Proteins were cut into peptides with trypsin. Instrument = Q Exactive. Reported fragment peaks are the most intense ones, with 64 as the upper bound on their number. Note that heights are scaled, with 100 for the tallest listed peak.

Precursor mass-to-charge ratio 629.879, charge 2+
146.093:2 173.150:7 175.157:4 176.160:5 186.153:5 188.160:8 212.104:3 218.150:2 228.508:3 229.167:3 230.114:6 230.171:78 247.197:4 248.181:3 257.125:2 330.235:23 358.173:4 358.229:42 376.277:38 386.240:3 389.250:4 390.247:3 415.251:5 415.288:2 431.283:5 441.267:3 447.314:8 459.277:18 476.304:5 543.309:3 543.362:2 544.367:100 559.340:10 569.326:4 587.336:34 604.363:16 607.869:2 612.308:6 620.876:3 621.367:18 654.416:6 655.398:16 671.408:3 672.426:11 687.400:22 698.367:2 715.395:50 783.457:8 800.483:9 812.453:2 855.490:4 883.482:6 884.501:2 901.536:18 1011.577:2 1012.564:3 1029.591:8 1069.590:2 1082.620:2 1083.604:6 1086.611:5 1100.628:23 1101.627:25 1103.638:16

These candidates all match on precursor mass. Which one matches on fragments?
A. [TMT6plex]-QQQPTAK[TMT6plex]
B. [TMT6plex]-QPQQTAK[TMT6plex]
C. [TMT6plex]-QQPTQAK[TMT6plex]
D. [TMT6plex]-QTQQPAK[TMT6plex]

D
Totals of matched b and y ions: 6 for A, 6 for B, 6 for C and 12 for D.

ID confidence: 99%
Interpreted peaks:
376.28,y1
447.31,y2
544.37,y3
672.43,y4
800.48,y5
901.54,y6
358.23,b1
459.28,b2
587.34,b3
715.40,b4
812.45,b5
883.48,b6
654.42,y4-18
655.40,y4-17
783.46,y5-17
884.50,y6-17
441.27,b2-18
569.33,b3-18
698.37,b4-17
330.24,a1
431.28,a2
559.34,a3
687.40,a4
855.49,a6
620.88,precursor-18^2+
621.37,precursor-17^2+
212.10,int TQ-18
230.11,int TQ
257.13,int QQ
358.17,int TQQ
230.17,intact tag